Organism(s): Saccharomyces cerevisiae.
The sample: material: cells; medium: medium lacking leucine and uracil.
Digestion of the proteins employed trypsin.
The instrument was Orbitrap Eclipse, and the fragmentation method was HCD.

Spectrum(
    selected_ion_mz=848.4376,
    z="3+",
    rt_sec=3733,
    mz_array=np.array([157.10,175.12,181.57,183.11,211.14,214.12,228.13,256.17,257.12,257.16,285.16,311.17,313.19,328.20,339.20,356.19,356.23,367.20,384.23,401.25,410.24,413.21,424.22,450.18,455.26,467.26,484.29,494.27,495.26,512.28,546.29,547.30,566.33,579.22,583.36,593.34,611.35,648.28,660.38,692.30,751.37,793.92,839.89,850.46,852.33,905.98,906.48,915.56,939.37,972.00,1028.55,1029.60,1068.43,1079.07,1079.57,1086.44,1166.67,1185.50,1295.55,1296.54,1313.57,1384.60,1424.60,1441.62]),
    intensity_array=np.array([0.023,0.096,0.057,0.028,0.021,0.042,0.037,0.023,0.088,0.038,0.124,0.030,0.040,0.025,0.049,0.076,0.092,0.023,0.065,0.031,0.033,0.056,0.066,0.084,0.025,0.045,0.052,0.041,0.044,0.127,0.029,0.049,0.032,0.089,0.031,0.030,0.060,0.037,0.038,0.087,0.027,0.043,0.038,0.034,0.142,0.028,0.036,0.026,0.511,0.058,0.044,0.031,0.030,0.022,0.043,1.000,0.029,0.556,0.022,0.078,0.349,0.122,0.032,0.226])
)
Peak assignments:
175.12	y1
972.00	y16^2
1028.55	y17^2
793.92	y13^2
1079.57	y18^2 isotope
906.48	y15-NH3^2 isotope
850.46	y14^2
1029.60	y8
1166.67	y9
905.98	y15-NH3^2
915.56	y7
328.20	y2-NH3
1079.07	y18^2
Leading candidate: GSNQTIDQLGDTFHNTSVK(ac)LK(ac)R - 0.30; or other - 0.70
Precursor neutral mass: 2542.291 Da